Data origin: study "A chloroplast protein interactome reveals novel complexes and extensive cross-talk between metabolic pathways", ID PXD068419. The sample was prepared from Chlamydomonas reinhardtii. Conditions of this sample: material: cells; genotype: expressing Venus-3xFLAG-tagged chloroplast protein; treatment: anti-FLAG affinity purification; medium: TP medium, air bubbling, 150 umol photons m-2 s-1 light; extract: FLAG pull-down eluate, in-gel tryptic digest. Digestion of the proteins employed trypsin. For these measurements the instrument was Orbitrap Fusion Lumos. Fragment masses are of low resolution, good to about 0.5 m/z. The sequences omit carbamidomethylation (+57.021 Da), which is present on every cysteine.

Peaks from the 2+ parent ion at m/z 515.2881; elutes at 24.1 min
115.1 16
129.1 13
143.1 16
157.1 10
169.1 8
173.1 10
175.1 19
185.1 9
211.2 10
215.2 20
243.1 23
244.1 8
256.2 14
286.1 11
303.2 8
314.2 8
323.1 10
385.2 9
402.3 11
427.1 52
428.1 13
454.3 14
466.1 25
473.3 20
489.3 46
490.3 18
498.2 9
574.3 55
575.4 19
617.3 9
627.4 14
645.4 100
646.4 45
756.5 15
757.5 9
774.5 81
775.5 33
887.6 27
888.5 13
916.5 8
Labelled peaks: [(175.1, "y1"), (303.2, "y2"), (402.3, "y3"), (473.3, "y4"), (574.3, "y5"), (645.4, "y6"), (323.1, "y6^2+"), (774.5, "y7"), (887.6, "y8"), (143.1, "b2"), (256.2, "b3"), (385.2, "b4"), (157.1, "y1-H2O"), (286.1, "y2-NH3"), (627.4, "y6-H2O"), (115.1, "a2"), (575.4, "y5 iso1"), (646.4, "y6 iso1"), (775.5, "y7 iso1"), (888.5, "y8 iso1")]
Peptide matches:
1. AALEATAVQR | 99%
PTMs: none | Calculated monoisotopic mass: 1028.5615 Da | Precursor mass error: +0.2 ppm | Explained intensity: 62% | Bond coverage: 8 of 9 | Neutral mass: 1028.562 Da | Order not shown by the fragments: none